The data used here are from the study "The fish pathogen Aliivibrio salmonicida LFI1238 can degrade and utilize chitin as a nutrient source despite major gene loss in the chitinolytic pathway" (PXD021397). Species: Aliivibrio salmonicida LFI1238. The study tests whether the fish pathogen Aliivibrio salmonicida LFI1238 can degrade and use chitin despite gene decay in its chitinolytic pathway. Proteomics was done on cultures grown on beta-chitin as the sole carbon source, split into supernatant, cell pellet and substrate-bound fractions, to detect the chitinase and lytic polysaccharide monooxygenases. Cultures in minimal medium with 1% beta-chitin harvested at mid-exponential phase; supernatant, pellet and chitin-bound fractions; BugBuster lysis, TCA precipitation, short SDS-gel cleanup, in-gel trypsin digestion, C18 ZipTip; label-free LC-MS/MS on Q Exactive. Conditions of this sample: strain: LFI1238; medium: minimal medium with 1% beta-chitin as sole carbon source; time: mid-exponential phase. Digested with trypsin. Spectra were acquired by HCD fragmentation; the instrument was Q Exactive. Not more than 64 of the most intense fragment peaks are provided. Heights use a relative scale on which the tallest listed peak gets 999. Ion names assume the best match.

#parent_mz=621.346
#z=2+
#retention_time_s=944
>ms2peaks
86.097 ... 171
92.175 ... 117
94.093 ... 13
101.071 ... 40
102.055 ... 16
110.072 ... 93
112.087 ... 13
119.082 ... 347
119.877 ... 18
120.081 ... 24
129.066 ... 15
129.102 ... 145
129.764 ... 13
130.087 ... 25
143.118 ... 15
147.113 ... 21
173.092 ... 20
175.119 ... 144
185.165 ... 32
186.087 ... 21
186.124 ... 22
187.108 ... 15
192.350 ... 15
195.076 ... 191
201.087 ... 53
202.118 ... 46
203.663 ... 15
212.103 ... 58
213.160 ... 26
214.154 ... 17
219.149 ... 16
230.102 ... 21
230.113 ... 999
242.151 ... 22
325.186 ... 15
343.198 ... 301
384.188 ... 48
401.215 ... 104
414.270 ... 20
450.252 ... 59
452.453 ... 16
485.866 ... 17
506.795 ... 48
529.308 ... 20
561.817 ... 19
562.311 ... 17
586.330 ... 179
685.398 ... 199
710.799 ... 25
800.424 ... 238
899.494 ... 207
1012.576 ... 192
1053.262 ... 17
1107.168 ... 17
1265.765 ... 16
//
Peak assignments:
* 230.11 = b2
* 343.20 = b3
* 800.42 = y7
* 899.49 = y8
* 685.40 = y6
* 1012.58 = y9
* 586.33 = y5
* 86.10 = immonium L/I
* 175.12 = y1
* 401.22 = y3
* 450.25 = y8++
* 212.10 = b2-H2O
* 506.80 = y9++
* 384.19 = y3-NH3
* 202.12 = a2
* 101.07 = immonium Q
* 185.17 = int(LV-CO)
* 213.16 = int(LV)
* 186.12 = int(GK)
* 242.15 = int(QL)
* 529.31 = y4
* 561.82 = y10-H2O++
* 214.15 = int(QL-CO)
* 562.31 = y10-NH3++
* 102.06 = immonium E
* 325.19 = b3-H2O
* 112.09 = immonium R-NH3
First choice: TQLVDVGKPER
Probability correct: 99%
Mods: none | Chemical formula: C53H92N16O18 | Calculated monoisotopic mass: 1240.6776 Da | Explained intensity: 71% | Bonds covered: 8 of 10 | Neutral mass: 1240.677 Da | Residues the ladder does not order: T1-Q2, P9-E10